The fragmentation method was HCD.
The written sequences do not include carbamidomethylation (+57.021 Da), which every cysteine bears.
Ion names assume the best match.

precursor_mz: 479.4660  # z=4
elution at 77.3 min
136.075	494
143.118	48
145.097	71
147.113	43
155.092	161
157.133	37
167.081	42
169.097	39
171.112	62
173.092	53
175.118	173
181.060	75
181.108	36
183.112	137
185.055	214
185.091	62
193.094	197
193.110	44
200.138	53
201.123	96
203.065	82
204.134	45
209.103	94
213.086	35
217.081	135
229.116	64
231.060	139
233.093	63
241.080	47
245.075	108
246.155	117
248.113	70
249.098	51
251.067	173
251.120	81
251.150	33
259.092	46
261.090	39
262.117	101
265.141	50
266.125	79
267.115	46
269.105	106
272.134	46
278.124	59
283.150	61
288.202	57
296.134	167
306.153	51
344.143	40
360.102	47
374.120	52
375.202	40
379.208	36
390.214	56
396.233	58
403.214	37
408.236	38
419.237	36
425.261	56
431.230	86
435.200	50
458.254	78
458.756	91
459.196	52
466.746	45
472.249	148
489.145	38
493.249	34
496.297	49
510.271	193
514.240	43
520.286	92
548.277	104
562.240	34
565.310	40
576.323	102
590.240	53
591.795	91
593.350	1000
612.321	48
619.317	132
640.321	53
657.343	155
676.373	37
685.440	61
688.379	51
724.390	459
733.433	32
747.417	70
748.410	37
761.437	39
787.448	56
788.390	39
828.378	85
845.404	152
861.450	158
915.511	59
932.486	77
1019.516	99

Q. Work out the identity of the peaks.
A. Y immonium 136.075; y1 175.118; a2 201.123; b2 229.116; internal SAH-18 278.124; y2 288.202; internal SAH 296.134; internal PAH 306.153; b3 344.143; internal DDE 360.102; internal DEE 374.120; y3-17 408.236; internal PAHL 419.237; y3 425.261; y7^2+ 431.230; internal YSAH 459.196; y8^2+ 466.746; internal DDEE 489.145; y4 496.297; y5-17 576.323; y10^2+ 591.795; y5 593.350; y6 724.390; y7 861.450; y8 932.486; y9 1019.516

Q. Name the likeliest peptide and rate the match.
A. LDDEEMYSAHMPAHLR (0.99)

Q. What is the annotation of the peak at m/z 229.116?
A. At m/z 229.116 the ion is b2, which denotes the first 2 residues (LD), charge 1+.

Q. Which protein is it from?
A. Marginal zone B- and B1-cell-specific protein (MZB1, Q8WU39), residues 34 to 49.

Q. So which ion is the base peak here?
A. What appears at m/z 593.350 is y5, namely the last 5 residues (PAHLR), charge 1+.

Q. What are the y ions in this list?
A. y1, y2, y3, y4, y5, y6, y7, y8, y9 and y10.